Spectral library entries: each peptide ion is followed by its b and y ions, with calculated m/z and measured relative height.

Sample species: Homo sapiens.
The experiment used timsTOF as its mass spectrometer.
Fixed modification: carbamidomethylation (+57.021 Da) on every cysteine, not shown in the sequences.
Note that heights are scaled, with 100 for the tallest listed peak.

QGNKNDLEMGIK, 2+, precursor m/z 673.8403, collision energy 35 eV
317.218; 32 y3
448.259; 72 y4
577.301; 52 y5
657.295; 100 b6
690.385; 86 y6
805.412; 29 y7
899.422; 40 b8
919.455; 78 y8
1047.550; 78 y9
1087.484; 79 b10

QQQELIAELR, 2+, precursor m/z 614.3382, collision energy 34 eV
288.203; 26 y2
417.246; 13 y3
488.283; 100 y4
514.226; 10 b4
601.367; 44 y5
627.310; 15 b5
714.451; 5 y6
843.493; 14 y7
971.552; 14 y8
1099.611; 8 y9

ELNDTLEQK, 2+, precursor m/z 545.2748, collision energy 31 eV
243.134; 51 b2
275.171; 14 y2
404.214; 70 y3
472.204; 26 b4
517.298; 73 y4
573.251; 47 b5
618.346; 27 y5
686.336; 36 b6
733.373; 27 y6
815.378; 27 b7
847.416; 100 y7
960.500; 17 y8

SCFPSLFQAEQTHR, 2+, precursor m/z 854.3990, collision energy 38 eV
395.138; 92 b3
413.226; 52 y3
741.364; 37 y6
839.376; 64 b7
869.422; 92 y7
1016.491; 51 y8
1129.575; 64 y9
1167.514; 100 b10
1313.660; 60 y11

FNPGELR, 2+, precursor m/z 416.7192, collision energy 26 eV
262.119; 19 b2
288.203; 22 y2
474.267; 34 y4
571.320; 100 y5
685.363; 34 y6

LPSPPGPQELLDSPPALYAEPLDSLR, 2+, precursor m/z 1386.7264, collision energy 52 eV
375.235; 85 y3
700.399; 100 y6
1244.652; 56 b12
1331.684; 46 b13
1441.769; 96 y13
1528.801; 86 y14

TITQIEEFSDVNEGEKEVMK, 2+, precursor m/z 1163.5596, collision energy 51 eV
444.245; 89 b4
1162.577; 58 y10
1164.542; 100 b10
1263.610; 70 b11
1277.604; 69 y11

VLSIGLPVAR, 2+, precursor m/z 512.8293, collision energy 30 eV
246.156; 11 y2
300.192; 31 b3
442.277; 24 y4
555.361; 8 y5
612.383; 60 y6
725.467; 22 y7
812.499; 100 y8
925.583; 40 y9

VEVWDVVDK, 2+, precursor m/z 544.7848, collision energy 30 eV
229.118; 42 b2
361.208; 86 y3
460.277; 41 y4
575.304; 41 y5
629.293; 38 b5
728.361; 33 b6
761.383; 100 y6
860.451; 23 y7
942.457; 13 b8
989.494; 22 y8

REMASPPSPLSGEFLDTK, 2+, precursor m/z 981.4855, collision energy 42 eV
363.187; 72 y3
476.271; 60 y4
575.261; 100 b5
623.340; 34 y5
672.313; 93 b6
856.398; 77 b8
1066.535; 48 b10
1153.567; 65 b11
1290.658; 53 y12
1387.710; 40 y13